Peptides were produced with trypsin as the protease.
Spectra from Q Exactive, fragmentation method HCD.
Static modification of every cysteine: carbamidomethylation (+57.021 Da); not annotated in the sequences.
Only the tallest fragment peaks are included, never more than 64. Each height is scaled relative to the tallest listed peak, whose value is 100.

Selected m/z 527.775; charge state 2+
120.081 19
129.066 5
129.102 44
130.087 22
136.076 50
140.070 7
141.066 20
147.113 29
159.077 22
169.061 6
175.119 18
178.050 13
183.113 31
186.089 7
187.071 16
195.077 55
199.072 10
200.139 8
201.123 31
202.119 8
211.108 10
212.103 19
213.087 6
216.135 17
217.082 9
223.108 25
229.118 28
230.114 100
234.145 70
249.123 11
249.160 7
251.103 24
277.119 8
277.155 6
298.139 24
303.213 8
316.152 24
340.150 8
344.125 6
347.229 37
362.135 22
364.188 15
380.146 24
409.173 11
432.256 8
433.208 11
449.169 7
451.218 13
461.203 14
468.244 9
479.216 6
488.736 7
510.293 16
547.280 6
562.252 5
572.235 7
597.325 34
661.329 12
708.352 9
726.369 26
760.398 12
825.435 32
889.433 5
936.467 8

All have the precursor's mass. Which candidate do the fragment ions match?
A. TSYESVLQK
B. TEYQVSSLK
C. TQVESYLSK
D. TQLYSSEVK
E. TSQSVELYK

(C)
How many b and y ions match? 1 for A, 2 for B, 8 for C, 3 for D and 1 for E.

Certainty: 0.99
Matched peaks:
- 129.10: y1-H2O
- 130.09: y1-NH3
- 136.08: imm. Y
- 147.11: y1
- 183.11: internal LS-H2O
- 199.07: internal ES-H2O
- 201.12: internal LS
- 202.12: a2
- 211.11: internal VE-H2O
- 212.10: b2-H2O
- 213.09: b2-NH3
- 216.14: y2-H2O
- 217.08: internal ES
- 223.11: internal SY-CO
- 229.12: internal VE
- 230.11: b2
- 234.15: y2
- 249.16: internal YL-CO
- 251.10: internal SY
- 277.16: internal YL
- 298.14: internal VES-H2O
- 316.15: internal VES
- 347.23: y3
- 362.14: internal ESY-H2O
- 364.19: internal SYL
- 380.15: internal ESY
- 451.22: internal SYLS
- 468.24: y8-H2O^2
- 479.22: internal VESY
- 510.29: y4
- 597.33: y5
- 708.35: y6-H2O
- 726.37: y6
- 825.44: y7
- 936.47: y8-NH3